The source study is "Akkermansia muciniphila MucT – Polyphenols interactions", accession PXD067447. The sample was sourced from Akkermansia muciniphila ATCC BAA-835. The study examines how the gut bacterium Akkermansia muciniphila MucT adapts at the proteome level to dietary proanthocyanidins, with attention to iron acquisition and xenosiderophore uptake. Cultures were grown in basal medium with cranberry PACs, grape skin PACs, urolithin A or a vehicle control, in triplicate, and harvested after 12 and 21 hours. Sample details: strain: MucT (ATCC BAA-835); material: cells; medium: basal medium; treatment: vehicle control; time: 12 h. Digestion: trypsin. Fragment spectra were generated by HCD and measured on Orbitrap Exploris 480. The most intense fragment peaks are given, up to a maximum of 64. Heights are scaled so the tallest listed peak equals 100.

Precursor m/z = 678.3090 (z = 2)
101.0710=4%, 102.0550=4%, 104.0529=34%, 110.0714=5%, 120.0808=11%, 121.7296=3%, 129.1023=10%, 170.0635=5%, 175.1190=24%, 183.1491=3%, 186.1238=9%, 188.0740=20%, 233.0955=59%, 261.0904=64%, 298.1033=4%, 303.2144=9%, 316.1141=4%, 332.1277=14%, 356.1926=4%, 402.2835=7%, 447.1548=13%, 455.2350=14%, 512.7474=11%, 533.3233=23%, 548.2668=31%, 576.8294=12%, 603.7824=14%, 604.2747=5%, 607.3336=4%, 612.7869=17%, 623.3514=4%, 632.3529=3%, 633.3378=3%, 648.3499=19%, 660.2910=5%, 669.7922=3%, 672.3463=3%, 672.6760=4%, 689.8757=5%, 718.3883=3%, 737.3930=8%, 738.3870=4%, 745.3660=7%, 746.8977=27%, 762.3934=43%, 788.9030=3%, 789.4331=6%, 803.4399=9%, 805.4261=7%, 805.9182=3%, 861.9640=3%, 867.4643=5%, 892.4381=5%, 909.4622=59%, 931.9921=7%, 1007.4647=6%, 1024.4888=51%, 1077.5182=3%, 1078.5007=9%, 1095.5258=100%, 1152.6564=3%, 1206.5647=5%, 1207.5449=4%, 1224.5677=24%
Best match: MEADFNDMVKR (confidence 0.99)
Monoisotopic mass: 1354.6010 Da | Error: +1.8 ppm | Backbone bonds with an ion: 10 of 10 | Protein match: Outer membrane chaperone Skp (OmpH) (Amuc_0405, B2UND1) | Residues: 69-79 | Protein's organism: Akkermansia muciniphila | Residues whose order the peaks leave open: none
Peak annotations: immonium E = 102.0550; immonium M = 104.0529; immonium F = 120.0808; y1 = 175.1190; a2 = 233.0955; b2 = 261.0904; internal EAD-H2O = 298.1033; y2 = 303.2144; internal EAD = 316.1141; b3 = 332.1277; y3 = 402.2835; b4 = 447.1548; y7++ = 455.2350; y8++ = 512.7474; y4 = 533.3233; y9++ = 548.2668; y10-H2O++ = 603.7824; y10-NH3++ = 604.2747; y10++ = 612.7869; y5 = 648.3499; precursor-NH3++ = 669.7922; y6-NH3 = 745.3660; y6 = 762.3934; y7-NH3 = 892.4381; y7 = 909.4622; y8-NH3 = 1007.4647; y8 = 1024.4888; y9-H2O = 1077.5182; y9-NH3 = 1078.5007; y9 = 1095.5258; y10-H2O = 1206.5647; y10-NH3 = 1207.5449; y10 = 1224.5677